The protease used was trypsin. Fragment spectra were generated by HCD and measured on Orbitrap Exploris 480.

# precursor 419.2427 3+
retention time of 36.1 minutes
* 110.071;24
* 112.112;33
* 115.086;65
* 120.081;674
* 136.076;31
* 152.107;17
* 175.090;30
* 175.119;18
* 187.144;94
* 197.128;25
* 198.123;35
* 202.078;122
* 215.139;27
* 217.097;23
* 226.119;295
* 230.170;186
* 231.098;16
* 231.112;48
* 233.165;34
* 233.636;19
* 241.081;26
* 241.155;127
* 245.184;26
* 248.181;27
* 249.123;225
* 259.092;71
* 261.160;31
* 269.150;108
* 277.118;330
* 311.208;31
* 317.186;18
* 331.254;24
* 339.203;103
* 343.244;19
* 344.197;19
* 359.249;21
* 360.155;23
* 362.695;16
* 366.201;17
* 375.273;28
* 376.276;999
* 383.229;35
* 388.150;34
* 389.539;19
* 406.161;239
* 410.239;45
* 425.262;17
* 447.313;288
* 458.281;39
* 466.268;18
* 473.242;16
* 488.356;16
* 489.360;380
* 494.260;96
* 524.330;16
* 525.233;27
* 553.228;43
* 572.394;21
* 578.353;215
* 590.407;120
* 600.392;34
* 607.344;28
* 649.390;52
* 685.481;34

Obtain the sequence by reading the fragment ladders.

Taking the precursor at m/z 419.2427 with its charge of 3+, we get a neutral mass of 1254.706 Da.

y series from the C-terminal end, starting value H2O + H+ (19.018):
y1 376.276: +357.258 = K(+229.16)
y2 489.360: +113.084 = L/I
y3 590.407: +101.047 = T
What remains between the final y ion and the whole peptide (MH+)? 665.31 = an unread stretch

Start at 1.007 (a proton) and follow the b series from the N-terminus:
b2 277.118: +276.111 = a mass that would fit E + F
b3 406.161: +129.043 = E
b4 553.228: +147.067 = F

Given the precursor mass, the b ion at 553.228 and the y ion at 590.407 break bonds that are 113.09 apart: L/I

Putting the steps together: {276.111}EFLTLK[+229.1629]. This is not a full sequence. L stands for leucine or isoleucine, which have the same mass.

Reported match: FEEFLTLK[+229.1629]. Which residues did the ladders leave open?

Gap 276.111 -> FE (276.111)
The peptide's calculated mass is 1254.706 Da.

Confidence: firm, 99%
Assigned peaks: Imm-F at 120.081; internal-LT-CO at 187.144; internal-LT-H2O at 197.128; internal-LT at 215.139; cleaved tag at 230.170; internal-EE-CO at 231.098; internal-FL-CO at 233.165; internal-EE-H2O at 241.081; y2 2+ at 245.184; a2 at 249.123; internal-EE at 259.092; internal-FL at 261.160; b2 at 277.118; y4-H2O 2+ at 343.244; y1-NH3 at 359.249; y1 at 376.276; b3-H2O at 388.150; b3 at 406.161; y2 at 489.360; a4 at 525.233; b4 at 553.228; y3-H2O at 572.394; y3 at 590.407; y4-H2O at 685.481